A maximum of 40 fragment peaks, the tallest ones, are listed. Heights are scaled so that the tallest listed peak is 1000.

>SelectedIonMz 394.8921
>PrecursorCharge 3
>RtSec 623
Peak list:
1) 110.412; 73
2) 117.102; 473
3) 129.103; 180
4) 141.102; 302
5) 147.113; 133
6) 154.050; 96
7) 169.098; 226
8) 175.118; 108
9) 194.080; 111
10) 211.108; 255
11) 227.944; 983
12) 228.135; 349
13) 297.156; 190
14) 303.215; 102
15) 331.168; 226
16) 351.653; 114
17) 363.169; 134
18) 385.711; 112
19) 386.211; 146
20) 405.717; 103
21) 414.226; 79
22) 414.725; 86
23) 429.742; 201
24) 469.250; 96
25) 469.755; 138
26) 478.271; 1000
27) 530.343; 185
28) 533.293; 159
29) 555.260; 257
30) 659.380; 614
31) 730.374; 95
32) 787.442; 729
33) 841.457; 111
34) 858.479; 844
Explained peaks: 147.113 y1 +K | 303.215 y2 +R | 530.343 y4 +QV | 659.380 y5 +E | 787.442 y6 +Q | 858.479 y7 +A | 429.742 y7 2+ | 478.271 y8 2+ +P | 228.135 b2 +VQ | 129.103 y1-H2O | 385.711 y6-NH3 2+ | 841.457 y7-NH3 | 469.755 y8-NH3 2+ | 533.293 y9-H2O 2+ | 211.108 b2-NH3 | 141.102 int PA-CO | 169.098 int PA | 297.156 int QPA
Peptide candidates: {"VQPAQEQVRK": "confident"}
Monoisotopic mass: 1181.6517 Da
Mass error: +2.4 ppm
Intensity explained: 65%
Cleavages seen: 7 of 9
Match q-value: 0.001
Source protein: Titin (Ttn, A0AAX6S487)
Residues: 461-470
Taxon: Heterocephalus glaber

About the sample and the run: Organisms in this study: Mus musculus and Heterocephalus glaber. Protein cleavage by trypsin. The fragmentation method was HCD, and the measurements were made on Orbitrap Exploris 480.